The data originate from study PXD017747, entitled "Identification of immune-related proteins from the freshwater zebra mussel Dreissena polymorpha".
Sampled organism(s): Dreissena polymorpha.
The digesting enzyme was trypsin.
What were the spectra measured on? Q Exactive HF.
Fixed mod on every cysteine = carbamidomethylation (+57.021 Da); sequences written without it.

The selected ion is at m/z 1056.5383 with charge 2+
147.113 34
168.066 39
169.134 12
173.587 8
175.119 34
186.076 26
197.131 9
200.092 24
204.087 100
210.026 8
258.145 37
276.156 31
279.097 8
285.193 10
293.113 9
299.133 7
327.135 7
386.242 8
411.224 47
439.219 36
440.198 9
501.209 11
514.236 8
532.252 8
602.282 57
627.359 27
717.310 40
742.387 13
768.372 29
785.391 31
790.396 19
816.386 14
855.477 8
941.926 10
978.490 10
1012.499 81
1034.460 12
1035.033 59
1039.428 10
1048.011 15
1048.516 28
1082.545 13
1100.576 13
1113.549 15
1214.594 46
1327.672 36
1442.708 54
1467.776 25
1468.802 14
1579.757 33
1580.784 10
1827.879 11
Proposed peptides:
#1 LK[Carbamyl]TFHDITTPVVDYYEK (confidence 65%)
#2 [Carbamyl]-LKTFHDITTPVVDYYEK (confidence 20%)
The doubt is over which residue is modified.
Organism: Dreissena polymorpha | Precursor neutral mass: 2111.062 Da
Assigned peaks (first sequence): 147.113 y1 | 169.134 int PV-CO | 197.131 int PV | 258.145 y2-H2O | 276.156 y2 | 279.097 int DY | 285.193 b2 | 293.113 int YE | 327.135 int YY | 386.242 b3 | 411.224 int PVVD | 439.219 y3 | 501.209 int TFHD | 602.282 y4 | 717.310 y5 | 768.372 b6-NH3 | 785.391 b6 | 790.396 y13²⁺ | 816.386 y6 | 1012.499 y8 | 1100.576 b9 | 1113.549 y9 | 1214.594 y10 | 1327.672 y11 | 1442.708 y12 | 1579.757 y13 | 1827.879 y15